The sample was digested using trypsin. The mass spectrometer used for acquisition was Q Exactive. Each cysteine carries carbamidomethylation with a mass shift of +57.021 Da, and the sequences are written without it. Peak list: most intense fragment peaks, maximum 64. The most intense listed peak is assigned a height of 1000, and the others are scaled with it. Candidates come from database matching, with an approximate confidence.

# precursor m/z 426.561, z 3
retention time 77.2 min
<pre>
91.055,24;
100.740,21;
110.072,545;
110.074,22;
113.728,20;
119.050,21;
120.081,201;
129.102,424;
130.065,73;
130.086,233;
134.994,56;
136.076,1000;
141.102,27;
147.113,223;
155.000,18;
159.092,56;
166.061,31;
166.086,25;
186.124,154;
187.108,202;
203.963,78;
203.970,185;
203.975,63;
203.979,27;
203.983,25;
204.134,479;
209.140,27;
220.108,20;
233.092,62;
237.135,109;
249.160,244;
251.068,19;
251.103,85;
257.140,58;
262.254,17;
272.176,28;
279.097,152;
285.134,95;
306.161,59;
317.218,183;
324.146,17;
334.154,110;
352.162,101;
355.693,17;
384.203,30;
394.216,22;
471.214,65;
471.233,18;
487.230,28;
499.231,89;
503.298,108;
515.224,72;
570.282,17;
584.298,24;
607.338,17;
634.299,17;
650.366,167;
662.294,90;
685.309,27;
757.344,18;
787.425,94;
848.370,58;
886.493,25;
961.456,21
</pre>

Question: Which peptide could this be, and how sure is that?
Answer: LYDVHFWIGK
Chance of being right: 99%

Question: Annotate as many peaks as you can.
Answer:
- 136.08: imm. Y
- 110.07: imm. H
- 204.13: y(2)+
- 129.10: y(1)-H2O+
- 249.16: a(2)+
- 130.09: y(1)-NH3+
- 147.11: y(1)+
- 187.11: y(2)-NH3+
- 120.08: imm. F
- 317.22: y(3)+
- 650.37: y(5)+
- 186.12: y(2)-H2O+
- 279.10: internal YD
- 334.15: internal FW
- 237.14: internal VH
- 503.30: y(4)+
- 352.16: internal DVH
- 285.13: internal HF
- 787.43: y(6)+
- 499.23: internal DVHF
- 251.10: internal YD-CO
- 515.22: internal YDVH
- 471.21: internal HFW
- 306.16: internal FW-CO
- 257.14: internal HF-CO
- 159.09: imm. W
- 384.20: internal VHF
- 209.14: internal VH-CO
- 886.49: y(7)+
- 584.30: internal HFWI
- 394.22: y(6)++
- 961.46: b(7)+
- 570.28: internal VHFW

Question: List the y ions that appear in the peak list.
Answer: y1, y2, y3, y4, y5, y6 and y7.

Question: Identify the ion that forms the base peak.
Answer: The signal at m/z 136.076 is annotated imm. Y: the immonium ion of tyrosine.